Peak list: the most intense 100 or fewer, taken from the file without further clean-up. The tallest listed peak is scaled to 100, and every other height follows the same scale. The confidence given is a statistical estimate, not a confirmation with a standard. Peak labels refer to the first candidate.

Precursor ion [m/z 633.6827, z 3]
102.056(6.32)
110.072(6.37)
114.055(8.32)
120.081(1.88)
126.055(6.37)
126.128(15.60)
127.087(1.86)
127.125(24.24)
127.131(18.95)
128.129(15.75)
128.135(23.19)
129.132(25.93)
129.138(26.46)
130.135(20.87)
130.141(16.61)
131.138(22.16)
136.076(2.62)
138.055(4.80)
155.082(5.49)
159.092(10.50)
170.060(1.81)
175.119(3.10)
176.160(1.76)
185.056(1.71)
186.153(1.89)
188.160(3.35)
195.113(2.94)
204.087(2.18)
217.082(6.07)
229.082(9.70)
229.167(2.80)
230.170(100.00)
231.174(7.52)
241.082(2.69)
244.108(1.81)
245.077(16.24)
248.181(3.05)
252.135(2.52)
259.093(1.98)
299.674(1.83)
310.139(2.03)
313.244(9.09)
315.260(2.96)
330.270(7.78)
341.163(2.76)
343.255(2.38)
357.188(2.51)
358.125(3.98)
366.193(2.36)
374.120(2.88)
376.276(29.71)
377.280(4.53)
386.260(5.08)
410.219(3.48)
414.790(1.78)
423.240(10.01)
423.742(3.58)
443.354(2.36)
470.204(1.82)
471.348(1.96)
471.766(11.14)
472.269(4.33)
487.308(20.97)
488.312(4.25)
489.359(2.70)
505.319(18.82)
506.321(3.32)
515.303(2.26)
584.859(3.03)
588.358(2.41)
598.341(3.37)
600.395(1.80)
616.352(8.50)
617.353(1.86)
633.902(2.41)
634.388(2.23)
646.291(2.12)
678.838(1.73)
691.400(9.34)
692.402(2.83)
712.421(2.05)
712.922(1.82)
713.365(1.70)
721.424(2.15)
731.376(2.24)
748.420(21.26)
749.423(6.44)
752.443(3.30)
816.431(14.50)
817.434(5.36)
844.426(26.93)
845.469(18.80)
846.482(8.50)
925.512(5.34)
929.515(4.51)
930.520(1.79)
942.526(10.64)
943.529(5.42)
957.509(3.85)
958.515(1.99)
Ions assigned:
cleaved tag 230.170
y1+ 376.276
b5+ 844.426
reporter ion 129.138
reporter ion 129.132
reporter ion 127.125
reporter ion 128.135
reporter ion 131.138
y4+ 748.420
y2-H2O+ 487.308
reporter ion 130.135
reporter ion 127.131
y2+ 505.319
y5+ 845.469
reporter ion 130.141
int DE 245.077
reporter ion 128.129
reporter ion 126.128
a5+ 816.431
y6++ 471.766
y6+ 942.526
imm. W 159.092
y5++ 423.240
b2+ 229.082
y3+ 691.400
int EEK[TMT6plex] 616.352
b1+ 114.055
cleaved tag M+1 231.174
y4+ M+1 749.423
imm. E 102.056
int DE-CO 217.082
int PG 155.082
y6+ M+1 943.529
a5+ M+1 817.434
y1+ M+1 377.280
a6+ 929.515
y6++ M+1 472.269
y2-H2O+ M+1 488.312
b3+ 358.125
b6+ 957.509
y5++ M+1 423.742
int EEK[TMT6plex]-H2O 598.341
y2+ M+1 506.321
int PP 195.113
int DEE 374.120
y3+ M+1 692.402
int PGW 341.163
int EE-H2O 241.082
int PPG 252.135
int K[TMT6plex]L-CO 443.354
int DEEK[TMT6plex] 731.376
b6+ M+1 958.515
int EE 259.093
int K[TMT6plex]L 471.348
int EEK[TMT6plex] M+1 617.353
int PG-CO 127.087
int PGWE 470.204
int GW 244.108
int EK[TMT6plex]L 600.395
a6+ M+1 930.520
Proposed sequence: [Acetyl]-ADEEK[TMT6plex]LPPGWEK[TMT6plex] [confident]
Molecular formula: C81[13C]8H137N17[15N]2O26 | Monoisotopic mass: 1898.0191 Da | Error: +3.8 ppm | Intensity explained: 84% | Cleavages seen: 10 of 11 | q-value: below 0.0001 | Protein's organism: Mus musculus | Neutral mass: 1898.026 Da

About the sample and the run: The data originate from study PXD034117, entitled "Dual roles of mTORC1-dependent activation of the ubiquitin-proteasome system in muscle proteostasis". Sample organism: Mus musculus. The enzyme used for digestion was trypsin. Measurements were performed with Q Exactive HF as the instrument.